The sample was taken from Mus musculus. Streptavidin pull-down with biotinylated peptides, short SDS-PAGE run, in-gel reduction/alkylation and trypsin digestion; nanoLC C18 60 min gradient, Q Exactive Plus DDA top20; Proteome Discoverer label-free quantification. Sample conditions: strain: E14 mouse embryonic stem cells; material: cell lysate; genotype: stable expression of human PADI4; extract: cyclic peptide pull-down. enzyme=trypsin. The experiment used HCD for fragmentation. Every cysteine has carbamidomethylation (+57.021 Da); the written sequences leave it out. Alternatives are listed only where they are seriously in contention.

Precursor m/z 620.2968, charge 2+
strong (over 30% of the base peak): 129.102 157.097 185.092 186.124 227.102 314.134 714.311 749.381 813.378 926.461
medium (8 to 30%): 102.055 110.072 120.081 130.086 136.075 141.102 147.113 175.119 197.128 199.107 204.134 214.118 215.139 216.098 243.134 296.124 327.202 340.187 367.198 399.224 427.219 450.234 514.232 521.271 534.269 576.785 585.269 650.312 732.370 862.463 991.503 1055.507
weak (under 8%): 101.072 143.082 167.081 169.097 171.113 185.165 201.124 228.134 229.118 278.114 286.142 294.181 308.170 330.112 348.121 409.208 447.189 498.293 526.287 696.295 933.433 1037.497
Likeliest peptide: SPELVEAM(+15.99)YGK 0.99
Modified residues: oxidation on M8
Chemical formula: C54H86N12O19S
Precursor mass error: -5.0 ppm
Intensity explained: 84%
Bonds covered: 10 of 10
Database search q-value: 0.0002
Protein: Ataxin-10 (Atxn10, P28658)
Taxon: Mus musculus
Stretches of unproven order: none
Identified fragments: b3 (314.13), a2 (157.10), b2 (185.09), y7 (813.38), y6 (714.31), int(PE) (227.10), y2-H2O (186.12), y1-H2O (129.10), y8 (926.46), y7-CH4SO (749.38), b4 (427.22), y3 (367.20), y5 (585.27), b3-H2O (296.12), imm(E) (102.06), int(PE-CO) (199.11), y8-CH4SO (862.46), y10++ (576.79), y9 (1055.51), y6-CH4SO (650.31), y9-CH4SO (991.50), int(PEL) (340.19), y1 (147.11), a4 (399.22), imm(Y) (136.08), y5-CH4SO (521.27), y2 (204.13), y4 (514.23), int(EL-CO) (215.14), y1-NH3 (130.09), int(EL) (243.13), y4-CH4SO (450.23), b4-H2O (409.21), int(VE-CO) (201.12), b2-H2O (167.08), int(EAM(+15.99)-H2O) (330.11), b5 (526.29), y6-H2O (696.30), int(VEAM(+15.99)) (447.19), int(EAM(+15.99)) (348.12), y9-H2O (1037.50), a5 (498.29), int(VE) (229.12), a3 (286.14)